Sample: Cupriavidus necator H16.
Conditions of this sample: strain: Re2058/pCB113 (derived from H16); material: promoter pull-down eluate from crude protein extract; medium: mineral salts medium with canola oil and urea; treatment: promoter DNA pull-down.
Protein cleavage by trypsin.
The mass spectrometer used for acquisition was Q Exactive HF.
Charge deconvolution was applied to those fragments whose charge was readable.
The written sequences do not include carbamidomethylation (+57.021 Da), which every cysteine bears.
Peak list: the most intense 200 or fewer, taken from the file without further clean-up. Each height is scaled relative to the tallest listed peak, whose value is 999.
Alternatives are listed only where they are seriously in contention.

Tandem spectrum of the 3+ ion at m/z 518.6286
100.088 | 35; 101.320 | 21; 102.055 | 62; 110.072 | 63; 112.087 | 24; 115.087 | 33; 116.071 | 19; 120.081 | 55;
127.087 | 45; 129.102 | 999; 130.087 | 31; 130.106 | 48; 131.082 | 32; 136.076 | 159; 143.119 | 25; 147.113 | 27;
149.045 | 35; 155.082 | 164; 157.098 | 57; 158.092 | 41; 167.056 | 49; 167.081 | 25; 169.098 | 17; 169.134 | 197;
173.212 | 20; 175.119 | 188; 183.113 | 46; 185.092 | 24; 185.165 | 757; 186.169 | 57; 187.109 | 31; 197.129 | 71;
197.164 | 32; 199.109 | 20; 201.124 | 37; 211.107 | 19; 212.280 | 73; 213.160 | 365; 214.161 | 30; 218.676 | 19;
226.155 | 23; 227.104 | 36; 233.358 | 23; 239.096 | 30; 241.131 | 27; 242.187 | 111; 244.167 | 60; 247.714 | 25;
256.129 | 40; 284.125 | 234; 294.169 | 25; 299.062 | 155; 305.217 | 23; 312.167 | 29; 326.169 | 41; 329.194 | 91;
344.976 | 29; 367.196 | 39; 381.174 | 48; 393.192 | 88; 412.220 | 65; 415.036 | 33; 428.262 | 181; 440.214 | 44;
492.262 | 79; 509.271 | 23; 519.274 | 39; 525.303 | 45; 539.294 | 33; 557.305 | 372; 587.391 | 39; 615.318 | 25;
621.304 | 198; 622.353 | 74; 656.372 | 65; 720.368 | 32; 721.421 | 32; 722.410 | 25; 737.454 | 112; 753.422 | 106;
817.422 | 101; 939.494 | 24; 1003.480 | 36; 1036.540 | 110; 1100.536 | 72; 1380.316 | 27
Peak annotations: 175.119 -> y1 +R, 393.192 -> y3 +AM[Oxidation], 492.262 -> y4 +V, 621.304 -> y5 +E, 720.368 -> y6 +V, 817.422 -> y7 +P, 1003.480 -> y9 +GE, 1100.536 -> y10 +P, 213.160 -> b2 +IV, 737.454 -> b7, 158.092 -> y1-NH3, 329.194 -> y3-CH4SO, 428.262 -> y4-CH4SO, 557.305 -> y5-CH4SO, 656.372 -> y6-CH4SO, 753.422 -> y7-CH4SO, 939.494 -> y9-CH4SO, 1036.540 -> y10-CH4SO, 185.165 -> a2, 284.125 -> PGE internal, 326.169 -> EPV internal, 381.174 -> PGEP internal, 412.220 -> KPGE internal, 102.055 -> E immonium, 112.087 -> R-NH3 immonium, 186.169 -> a2 13C, 214.161 -> b2 13C
Proposed peptides: {"IVLKPGEPVEVAM[Oxidation]R": "high, 99%"}
Mods: oxidation on M13
Monoisotopic mass: 1552.8647 Da
Explained intensity: 50%
Backbone bonds with an ion: 9 of 13
From protein: Small ribosomal subunit protein bS21 (rpsU, Q0K8I8)
Protein positions: 4-17
Organism: Cupriavidus necator
Measured neutral mass: 1552.864 Da
Order not shown by the fragments: I1-V2, L3-K4, G6-E7, A12-M13